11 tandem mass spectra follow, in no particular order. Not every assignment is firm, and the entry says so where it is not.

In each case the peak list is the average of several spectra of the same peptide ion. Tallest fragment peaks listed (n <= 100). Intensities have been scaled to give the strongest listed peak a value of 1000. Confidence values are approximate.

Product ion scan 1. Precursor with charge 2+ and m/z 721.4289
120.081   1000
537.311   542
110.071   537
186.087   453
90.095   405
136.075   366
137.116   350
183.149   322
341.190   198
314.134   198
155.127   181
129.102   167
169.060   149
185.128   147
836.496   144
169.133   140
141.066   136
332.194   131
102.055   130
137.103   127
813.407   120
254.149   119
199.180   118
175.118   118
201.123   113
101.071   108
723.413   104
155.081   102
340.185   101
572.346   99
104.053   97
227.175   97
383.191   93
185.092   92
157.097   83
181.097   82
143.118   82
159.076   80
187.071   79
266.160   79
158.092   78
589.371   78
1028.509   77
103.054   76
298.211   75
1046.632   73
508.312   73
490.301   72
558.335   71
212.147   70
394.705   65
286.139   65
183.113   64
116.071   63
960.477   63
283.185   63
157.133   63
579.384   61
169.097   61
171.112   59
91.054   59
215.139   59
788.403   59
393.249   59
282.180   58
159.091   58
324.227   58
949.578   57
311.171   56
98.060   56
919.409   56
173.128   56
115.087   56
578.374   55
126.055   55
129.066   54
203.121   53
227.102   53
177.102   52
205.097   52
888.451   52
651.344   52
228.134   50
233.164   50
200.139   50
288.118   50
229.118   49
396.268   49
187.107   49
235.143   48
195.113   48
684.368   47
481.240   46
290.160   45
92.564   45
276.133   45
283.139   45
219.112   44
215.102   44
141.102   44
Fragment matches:
y1 +K(+8.01): 155.127
y3 +GE: 341.190
y5 +PV: 537.311
y7 +SV: 723.413
y8 +L: 836.496
y9 +L: 949.578
y10 +P: 1046.632
y11++ +P: 572.346
b2 +AN: 186.087
y1-H2O: 137.116
y2-H2O: 266.160
b2-NH3: 169.060
a2: 158.092
imm. E: 102.055
Rank 1: ANLPPLLSVPVGEK(+8.01) (prob. 99%)
Taxon: Escherichia coli

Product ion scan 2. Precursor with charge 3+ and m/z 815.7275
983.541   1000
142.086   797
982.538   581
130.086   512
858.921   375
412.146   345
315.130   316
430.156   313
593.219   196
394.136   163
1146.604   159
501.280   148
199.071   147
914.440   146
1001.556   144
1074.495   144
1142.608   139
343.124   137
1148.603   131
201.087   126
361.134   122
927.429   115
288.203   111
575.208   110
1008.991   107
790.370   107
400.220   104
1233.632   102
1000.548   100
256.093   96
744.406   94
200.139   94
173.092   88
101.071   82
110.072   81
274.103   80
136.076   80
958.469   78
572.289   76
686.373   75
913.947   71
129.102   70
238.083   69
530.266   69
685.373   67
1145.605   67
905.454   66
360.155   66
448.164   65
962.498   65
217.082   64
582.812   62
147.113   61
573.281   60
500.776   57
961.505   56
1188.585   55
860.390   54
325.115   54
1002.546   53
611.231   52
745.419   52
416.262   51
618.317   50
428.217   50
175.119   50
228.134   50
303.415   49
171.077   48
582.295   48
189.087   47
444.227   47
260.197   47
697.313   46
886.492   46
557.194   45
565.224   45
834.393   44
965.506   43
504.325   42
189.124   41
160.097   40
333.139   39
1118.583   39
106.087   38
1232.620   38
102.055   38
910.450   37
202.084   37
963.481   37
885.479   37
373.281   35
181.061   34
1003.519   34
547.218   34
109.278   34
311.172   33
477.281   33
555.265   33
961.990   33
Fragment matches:
y1 +R: 175.119
y2 +L: 288.203
y3 +Q: 416.262
y5 +SD: 618.317
y7 +GD: 790.370
y8 +H: 927.429
y9 +F: 1074.495
b2 +AE: 201.087
b3 +N: 315.130
b4 +I: 428.217
b17++: 914.440
a2: 173.092
a4: 400.220
imm. Q: 101.071
imm. E: 102.055
imm. H: 110.072
Rank 1: AENITAQPF(+0.98)DAVIFHGDSDQLR (prob. 90%)
Taxon: Escherichia coli

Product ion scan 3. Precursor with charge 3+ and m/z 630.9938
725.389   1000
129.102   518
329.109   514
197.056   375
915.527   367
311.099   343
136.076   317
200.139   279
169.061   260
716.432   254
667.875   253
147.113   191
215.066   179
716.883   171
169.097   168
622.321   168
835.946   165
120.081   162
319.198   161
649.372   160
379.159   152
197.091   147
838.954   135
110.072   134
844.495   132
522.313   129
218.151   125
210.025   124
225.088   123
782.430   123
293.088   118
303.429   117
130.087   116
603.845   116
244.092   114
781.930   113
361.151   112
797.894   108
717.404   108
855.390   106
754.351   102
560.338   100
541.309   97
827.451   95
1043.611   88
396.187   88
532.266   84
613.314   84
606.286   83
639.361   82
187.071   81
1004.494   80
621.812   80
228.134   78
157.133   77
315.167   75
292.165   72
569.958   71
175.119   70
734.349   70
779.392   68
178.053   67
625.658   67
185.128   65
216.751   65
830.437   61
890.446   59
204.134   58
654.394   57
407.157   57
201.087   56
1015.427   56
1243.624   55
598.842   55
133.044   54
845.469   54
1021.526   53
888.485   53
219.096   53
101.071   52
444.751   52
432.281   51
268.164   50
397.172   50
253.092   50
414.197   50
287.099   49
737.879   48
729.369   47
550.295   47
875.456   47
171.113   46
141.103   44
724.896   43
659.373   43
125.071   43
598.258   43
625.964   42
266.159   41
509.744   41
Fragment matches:
y1 +K: 147.113
y2 +A: 218.151
y3 +T: 319.198
y4 +L: 432.281
y5 +Q: 560.338
y7 +GV: 716.432
y8 +Q: 844.495
y9 +A: 915.527
y10 +K: 1043.611
y10++: 522.313
y11++ +Y: 603.845
y12++ +A: 639.361
y13++ +G: 667.875
y14++ +N: 724.896
y1-H2O: 129.102
y1-NH3: 130.087
y2-H2O: 200.139
imm. Q: 101.071
imm. Y: 136.076
Rank 1: (+43.01)-GDNINGAYKAQGVQLTAK (prob. 99%)

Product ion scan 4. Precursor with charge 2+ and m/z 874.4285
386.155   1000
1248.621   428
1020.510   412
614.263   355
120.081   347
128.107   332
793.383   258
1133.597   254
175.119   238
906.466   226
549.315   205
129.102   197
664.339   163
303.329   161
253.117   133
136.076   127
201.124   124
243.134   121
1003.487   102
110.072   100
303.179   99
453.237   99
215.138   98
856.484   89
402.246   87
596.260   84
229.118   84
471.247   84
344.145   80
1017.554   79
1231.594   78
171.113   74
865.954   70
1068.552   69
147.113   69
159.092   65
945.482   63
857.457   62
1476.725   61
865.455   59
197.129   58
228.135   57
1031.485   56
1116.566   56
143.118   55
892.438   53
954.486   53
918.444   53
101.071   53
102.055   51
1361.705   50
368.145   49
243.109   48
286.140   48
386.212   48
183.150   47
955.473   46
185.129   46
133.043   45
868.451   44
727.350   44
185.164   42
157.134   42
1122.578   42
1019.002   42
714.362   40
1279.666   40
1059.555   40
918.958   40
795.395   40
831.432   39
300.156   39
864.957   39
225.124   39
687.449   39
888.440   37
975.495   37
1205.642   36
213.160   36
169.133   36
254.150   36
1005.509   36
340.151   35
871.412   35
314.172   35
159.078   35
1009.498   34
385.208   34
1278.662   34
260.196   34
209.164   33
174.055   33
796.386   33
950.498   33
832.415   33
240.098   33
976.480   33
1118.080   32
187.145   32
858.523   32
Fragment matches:
y1 +R: 175.119
y2 +Q: 303.179
y3 +V: 402.246
y4 +F: 549.315
y5 +D: 664.339
y6 +E: 793.383
y7 +L: 906.466
y8 +N: 1020.510
y9 +L: 1133.597
y10 +D: 1248.621
y11 +I: 1361.705
y12 +D: 1476.725
y13++ +D: 796.386
b8: 955.473
y8-NH3: 1003.487
y9-NH3: 1116.566
y10-NH3: 1231.594
a1: 129.102
int. DDI: 344.145
imm. Q: 101.071
imm. E: 102.055
imm. F: 120.081
Rank 1: (+43.01)-IDDIDLNLEDFVQR (prob. 99%)
Taxon: Escherichia coli

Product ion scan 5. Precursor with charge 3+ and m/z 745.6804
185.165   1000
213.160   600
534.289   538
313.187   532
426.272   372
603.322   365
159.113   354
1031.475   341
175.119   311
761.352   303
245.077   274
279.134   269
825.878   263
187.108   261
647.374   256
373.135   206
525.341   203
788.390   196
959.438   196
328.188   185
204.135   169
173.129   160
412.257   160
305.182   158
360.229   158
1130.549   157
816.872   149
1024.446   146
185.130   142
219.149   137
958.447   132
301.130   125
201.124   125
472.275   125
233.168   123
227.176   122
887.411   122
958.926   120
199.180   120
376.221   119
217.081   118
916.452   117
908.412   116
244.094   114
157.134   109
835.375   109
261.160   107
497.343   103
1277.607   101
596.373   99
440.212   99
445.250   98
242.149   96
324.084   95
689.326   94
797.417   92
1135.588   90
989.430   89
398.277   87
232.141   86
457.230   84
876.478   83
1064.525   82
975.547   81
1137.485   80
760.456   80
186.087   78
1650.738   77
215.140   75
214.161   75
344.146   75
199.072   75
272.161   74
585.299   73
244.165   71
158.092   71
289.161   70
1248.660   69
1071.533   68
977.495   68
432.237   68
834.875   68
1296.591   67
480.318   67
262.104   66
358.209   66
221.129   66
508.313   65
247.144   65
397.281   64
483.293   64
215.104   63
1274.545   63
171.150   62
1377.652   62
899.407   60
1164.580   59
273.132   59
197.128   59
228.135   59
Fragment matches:
y2 +GK: 204.135
y3 +T: 305.182
y4 +A: 376.221
y6 +GT: 534.289
y7 +I: 647.374
y8 +L: 760.456
y10 +C(+305.07)Q: 1296.591
y14: 1650.738
y14++: 825.878
b2 +IV: 213.160
b3 +D: 328.188
b4 +E: 457.230
y2-NH3: 187.108
y4-H2O: 358.209
y14-H2O++: 816.872
a2: 185.165
int. IGT: 272.161
int. VDE: 344.146
int. DEQ: 373.135
int. QLIG: 412.257
b2 13C: 214.161
Rank 1: IVDEQPGAEC(+305.07)QLIGTATGK (prob. 99%)
Taxon: Escherichia coli

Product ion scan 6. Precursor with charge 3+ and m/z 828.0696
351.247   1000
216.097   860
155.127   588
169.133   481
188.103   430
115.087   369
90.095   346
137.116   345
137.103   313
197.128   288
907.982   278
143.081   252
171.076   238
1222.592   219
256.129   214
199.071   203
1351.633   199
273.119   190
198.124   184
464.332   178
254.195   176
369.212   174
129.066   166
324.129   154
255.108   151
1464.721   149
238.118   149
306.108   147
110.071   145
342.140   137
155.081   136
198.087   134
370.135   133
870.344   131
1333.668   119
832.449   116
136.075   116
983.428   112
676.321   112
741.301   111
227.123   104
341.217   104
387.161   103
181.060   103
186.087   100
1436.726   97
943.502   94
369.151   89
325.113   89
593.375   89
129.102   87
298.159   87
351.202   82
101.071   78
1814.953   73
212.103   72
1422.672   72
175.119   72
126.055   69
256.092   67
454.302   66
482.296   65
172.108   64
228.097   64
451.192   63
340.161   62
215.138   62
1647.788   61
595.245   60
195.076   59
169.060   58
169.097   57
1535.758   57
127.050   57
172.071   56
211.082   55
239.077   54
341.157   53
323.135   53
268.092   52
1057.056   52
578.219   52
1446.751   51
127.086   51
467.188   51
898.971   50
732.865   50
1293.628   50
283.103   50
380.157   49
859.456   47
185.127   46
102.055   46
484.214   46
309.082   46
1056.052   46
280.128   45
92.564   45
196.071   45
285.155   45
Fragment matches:
b2 +NT: 216.097
b3 +G: 273.119
b4 +N: 387.161
b5 +P: 484.214
b13: 1222.592
b14 +A: 1293.628
b2-H2O: 198.087
b2-NH3: 199.071
b3-H2O: 255.108
b3-NH3: 256.092
b4-H2O: 369.151
b4-NH3: 370.135
b5-NH3: 467.188
b6-H2O: 595.245
a2: 188.103
int. PGT-H2O: 238.118
int. PGT: 256.129
int. PGTL: 369.212
int. PGTLI: 482.296
imm. E: 102.055
Rank 1: NTGNPQ(+0.98)APGTLIGASR(+0.98)DEDELPVK(+0.98) (prob. 90%)
Taxon: Escherichia coli

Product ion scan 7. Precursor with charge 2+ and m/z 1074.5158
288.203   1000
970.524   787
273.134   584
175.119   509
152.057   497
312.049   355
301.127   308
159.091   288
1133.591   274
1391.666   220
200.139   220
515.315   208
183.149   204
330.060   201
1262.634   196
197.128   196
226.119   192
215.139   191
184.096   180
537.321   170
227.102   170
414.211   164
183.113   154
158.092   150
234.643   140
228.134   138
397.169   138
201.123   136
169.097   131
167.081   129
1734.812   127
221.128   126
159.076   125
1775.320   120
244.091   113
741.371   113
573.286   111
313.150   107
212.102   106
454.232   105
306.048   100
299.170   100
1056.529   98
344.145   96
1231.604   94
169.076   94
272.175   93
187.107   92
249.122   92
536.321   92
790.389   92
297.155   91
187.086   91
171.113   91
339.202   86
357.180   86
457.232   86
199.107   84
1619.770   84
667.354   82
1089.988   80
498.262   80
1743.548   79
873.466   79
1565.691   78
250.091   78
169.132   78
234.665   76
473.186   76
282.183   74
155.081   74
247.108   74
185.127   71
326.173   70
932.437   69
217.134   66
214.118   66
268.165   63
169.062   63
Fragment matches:
y1 +R: 175.119
y2 +L: 288.203
y8: 873.466
y9 +P: 970.524
y10 +Y: 1133.591
y11 +E: 1262.634
y12 +E: 1391.666
y13 +K(+100.02): 1619.770
y14 +D: 1734.812
b2 +NW: 301.127
b3 +I: 414.211
y1-NH3: 158.092
a2: 273.134
int. PQS: 313.150
int. IDK(+100.02): 457.232
int. DK(+100.02)E: 473.186
imm. W: 159.091
Rank 1: NWIDK(+100.02)EEYPQSAAIDLR (prob. 99%)

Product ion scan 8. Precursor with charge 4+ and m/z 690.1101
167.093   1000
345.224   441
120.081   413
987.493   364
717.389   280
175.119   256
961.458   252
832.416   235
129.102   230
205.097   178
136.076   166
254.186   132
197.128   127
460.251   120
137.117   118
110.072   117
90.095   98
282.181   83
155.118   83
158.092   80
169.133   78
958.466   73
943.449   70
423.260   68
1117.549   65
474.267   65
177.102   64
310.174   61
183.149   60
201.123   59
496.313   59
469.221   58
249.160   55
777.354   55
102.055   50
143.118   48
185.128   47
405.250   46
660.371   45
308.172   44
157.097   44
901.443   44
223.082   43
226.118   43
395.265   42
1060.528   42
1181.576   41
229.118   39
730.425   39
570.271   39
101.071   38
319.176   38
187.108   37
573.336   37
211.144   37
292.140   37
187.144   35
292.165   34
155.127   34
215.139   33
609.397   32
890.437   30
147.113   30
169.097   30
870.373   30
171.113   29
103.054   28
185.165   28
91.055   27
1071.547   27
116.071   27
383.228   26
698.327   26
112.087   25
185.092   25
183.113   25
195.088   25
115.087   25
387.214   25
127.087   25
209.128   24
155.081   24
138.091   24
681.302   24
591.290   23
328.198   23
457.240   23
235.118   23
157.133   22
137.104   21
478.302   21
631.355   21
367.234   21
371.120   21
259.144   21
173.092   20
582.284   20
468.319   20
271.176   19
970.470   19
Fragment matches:
y1 +R: 175.119
y3 +GL: 345.224
y4 +E: 474.267
y5 +V: 573.336
y6 +S: 660.371
y7 +G: 717.389
y8 +D: 832.416
y9 +E: 961.458
y10 +V: 1060.528
y11 +G: 1117.549
y1-NH3: 158.092
y2-NH3: 271.176
y3-NH3: 328.198
y4-NH3: 457.240
y9-H2O: 943.449
a1: 102.055
a2: 215.139
int. PELTE: 570.271
imm. R-NH3: 112.087
imm. F: 120.081
Rank 1: ELPELTEEFIK(+8.01)RFGVEDGSVEGLR (prob. 90%)

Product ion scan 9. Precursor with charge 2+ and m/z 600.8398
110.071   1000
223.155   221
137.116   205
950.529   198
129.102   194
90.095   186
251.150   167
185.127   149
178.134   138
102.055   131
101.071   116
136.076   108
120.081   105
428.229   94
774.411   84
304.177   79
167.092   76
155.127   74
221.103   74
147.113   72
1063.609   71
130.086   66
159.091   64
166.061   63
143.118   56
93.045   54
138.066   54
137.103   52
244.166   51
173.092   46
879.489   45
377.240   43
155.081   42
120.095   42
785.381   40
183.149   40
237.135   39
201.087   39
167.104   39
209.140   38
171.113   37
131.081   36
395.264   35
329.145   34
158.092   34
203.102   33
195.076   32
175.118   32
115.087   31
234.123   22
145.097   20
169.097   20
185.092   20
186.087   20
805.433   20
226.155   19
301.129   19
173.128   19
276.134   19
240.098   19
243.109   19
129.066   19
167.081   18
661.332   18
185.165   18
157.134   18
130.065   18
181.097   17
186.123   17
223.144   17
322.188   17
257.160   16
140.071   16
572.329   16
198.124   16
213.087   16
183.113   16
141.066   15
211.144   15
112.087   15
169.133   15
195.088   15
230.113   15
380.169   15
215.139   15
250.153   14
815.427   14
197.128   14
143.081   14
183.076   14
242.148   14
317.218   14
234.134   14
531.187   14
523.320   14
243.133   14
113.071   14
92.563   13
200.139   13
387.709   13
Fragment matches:
y1 +R(+10.01): 185.127
y3 +PL: 395.264
y4 +Q: 523.320
y7 +EQV: 879.489
y8 +A: 950.529
y9 +L: 1063.609
b2 +HL: 251.150
b3 +A: 322.188
b3-H2O: 304.177
b6-NH3: 661.332
a2: 223.155
int. AEQ: 329.145
imm. Q: 101.071
imm. E: 102.055
imm. H: 110.071
Rank 1: HLAEQVQPLR(+10.01) (prob. 99%)
Taxon: Escherichia coli

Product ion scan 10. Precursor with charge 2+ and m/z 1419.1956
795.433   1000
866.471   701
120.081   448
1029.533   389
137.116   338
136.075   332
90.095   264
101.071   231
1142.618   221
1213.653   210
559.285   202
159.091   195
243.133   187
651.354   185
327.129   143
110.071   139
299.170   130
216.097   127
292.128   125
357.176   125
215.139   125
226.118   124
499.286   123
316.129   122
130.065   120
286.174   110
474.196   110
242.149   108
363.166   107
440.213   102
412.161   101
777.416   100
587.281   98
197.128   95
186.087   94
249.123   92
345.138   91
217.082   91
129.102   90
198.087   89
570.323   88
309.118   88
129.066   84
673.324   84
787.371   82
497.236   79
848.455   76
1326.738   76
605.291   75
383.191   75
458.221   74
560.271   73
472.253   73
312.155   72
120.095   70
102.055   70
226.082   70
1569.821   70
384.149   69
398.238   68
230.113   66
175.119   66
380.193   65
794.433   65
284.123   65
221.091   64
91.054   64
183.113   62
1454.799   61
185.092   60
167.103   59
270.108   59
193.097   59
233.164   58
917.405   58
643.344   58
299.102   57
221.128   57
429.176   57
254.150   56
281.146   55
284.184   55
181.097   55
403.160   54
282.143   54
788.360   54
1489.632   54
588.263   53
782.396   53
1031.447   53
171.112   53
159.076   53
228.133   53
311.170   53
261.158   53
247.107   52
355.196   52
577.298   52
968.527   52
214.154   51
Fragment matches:
y1 +R: 175.119
b2 +IE: 243.133
b3 +N: 357.176
b4 +T: 458.221
b5 +F: 605.291
y4-H2O: 472.253
b4-H2O: 440.213
b5-H2O: 587.281
b5-NH3: 588.263
a2: 215.139
a5: 577.298
imm. Q: 101.071
imm. E: 102.055
imm. F: 120.081
imm. Y: 136.075
Rank 1: IENTFLSEDQVDQLALYAPQ(+0.98)ATVN(+0.98)R (prob. 25%); alternatively IENTFLSEDQ(+0.98)VDQLALYAPQ(+0.98)ATVNR (prob. 15%); alternatively IENTFLSEDQVDQ(+0.98)LALYAPQ(+0.98)ATVNR (prob. 15%); alternatively IENTFLSEDQ(+0.98)VDQ(+0.98)LALYAPQATVNR (prob. 15%)

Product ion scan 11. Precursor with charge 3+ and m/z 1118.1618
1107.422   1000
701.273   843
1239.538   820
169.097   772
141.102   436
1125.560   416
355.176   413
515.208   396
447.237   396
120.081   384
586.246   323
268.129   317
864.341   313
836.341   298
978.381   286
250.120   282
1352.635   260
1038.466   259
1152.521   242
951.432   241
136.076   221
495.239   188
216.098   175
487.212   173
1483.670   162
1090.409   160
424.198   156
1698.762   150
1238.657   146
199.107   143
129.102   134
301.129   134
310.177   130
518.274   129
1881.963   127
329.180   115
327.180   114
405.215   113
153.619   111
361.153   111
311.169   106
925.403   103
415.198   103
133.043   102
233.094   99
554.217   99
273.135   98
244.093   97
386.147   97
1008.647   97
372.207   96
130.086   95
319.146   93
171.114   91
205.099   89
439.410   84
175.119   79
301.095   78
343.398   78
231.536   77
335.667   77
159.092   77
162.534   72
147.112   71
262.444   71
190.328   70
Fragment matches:
y1 +K: 147.112
y2 +Y: 310.177
y3 +H: 447.237
y4 +A: 518.274
y8: 951.432
y9 +S: 1038.466
y10 +N: 1152.521
y11 +S: 1239.538
y12 +L: 1352.635
y13 +M: 1483.670
y15 +NT: 1698.762
b2 +A(+42.05)G: 171.114
y1-H2O: 129.102
y1-NH3: 130.086
y7-NH3++: 424.198
int. LNT-H2O: 311.169
int. LNT: 329.180
imm. F: 120.081
imm. C(cam): 133.043
imm. Y: 136.076
imm. W: 159.092
Rank 1: A(+42.05)GWC(+57.02)ADYNEPTSFLNTMLSNSSMNTAHYK (prob. 90%)
Taxon: Escherichia coli

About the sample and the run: Sample origin: Escherichia coli. Fragmented by HCD.